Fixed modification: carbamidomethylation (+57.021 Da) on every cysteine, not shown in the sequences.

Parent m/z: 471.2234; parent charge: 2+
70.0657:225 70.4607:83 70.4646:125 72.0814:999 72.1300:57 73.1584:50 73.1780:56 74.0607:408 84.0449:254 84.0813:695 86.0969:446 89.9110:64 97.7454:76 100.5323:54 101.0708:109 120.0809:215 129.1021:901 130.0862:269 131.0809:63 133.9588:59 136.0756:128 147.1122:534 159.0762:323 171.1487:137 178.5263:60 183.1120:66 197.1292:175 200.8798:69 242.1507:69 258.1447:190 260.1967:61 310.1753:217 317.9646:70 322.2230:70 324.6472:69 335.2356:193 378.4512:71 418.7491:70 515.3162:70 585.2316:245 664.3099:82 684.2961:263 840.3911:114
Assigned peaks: Imm-V (72.0814), a(1) (74.0607), Imm-K-NH3 (84.0813), y(1)-H2O (129.1021), y(1)-NH3 (130.0862), a(2) (131.0809), Imm-Y (136.0756), y(1) (147.1122), b(2) (159.0762), b(3) (258.1447), y(2) (310.1753), y(4) (585.2316), y(5) (684.2961), y(7) (840.3911)
Candidates, best first:
1. TGVVCDYK (confident)
Elemental formula: C40H64N10O14S; Error: -0.2 ppm; Matched intensity: 63%; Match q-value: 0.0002

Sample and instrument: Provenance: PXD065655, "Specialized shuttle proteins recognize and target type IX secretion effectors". In terms of species, the sample is from Flavobacterium johnsoniae. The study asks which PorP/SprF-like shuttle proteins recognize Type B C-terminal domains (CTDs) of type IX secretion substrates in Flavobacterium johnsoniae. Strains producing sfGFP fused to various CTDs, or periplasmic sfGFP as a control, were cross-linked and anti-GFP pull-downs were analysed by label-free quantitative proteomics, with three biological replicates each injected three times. The protein sample was treated with trypsin for digestion. Instrument | Q Exactive Plus. Fragments with a clear isotope pattern were recalculated as singly charged ions.